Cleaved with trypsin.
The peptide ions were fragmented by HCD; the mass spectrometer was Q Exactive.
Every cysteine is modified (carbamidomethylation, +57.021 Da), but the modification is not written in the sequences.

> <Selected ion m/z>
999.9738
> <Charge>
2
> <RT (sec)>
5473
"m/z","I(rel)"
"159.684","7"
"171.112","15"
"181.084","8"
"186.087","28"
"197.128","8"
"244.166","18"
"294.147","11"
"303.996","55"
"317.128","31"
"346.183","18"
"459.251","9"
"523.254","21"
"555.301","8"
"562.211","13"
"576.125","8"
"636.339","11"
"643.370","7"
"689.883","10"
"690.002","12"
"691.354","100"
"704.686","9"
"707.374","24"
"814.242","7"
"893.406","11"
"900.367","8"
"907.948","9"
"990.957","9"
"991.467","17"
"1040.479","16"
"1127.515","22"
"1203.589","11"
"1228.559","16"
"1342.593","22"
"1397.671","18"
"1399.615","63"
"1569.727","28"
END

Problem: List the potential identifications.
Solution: {"GQMLGLGNTSFSDPFTGGGR": "99%"}

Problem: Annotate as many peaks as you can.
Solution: [(186.087, "b2"), (317.128, "b3"), (346.183, "y4"), (691.354, "y7"), (893.406, "y9"), (990.957, "parent-H2O 2+"), (991.467, "parent-NH3 2+"), (1040.479, "y10"), (1127.515, "y11"), (1228.559, "y12"), (1342.593, "y13"), (1399.615, "y14"), (1569.727, "y16")]
Apparently also in the isolation window: VAAPEGYDCYFDNVGGEFSNVAITQM(ox)K [z=3] - b2 171.112, y2 294.147, y4 523.254, y5 636.339, y6 707.374, y13 1397.671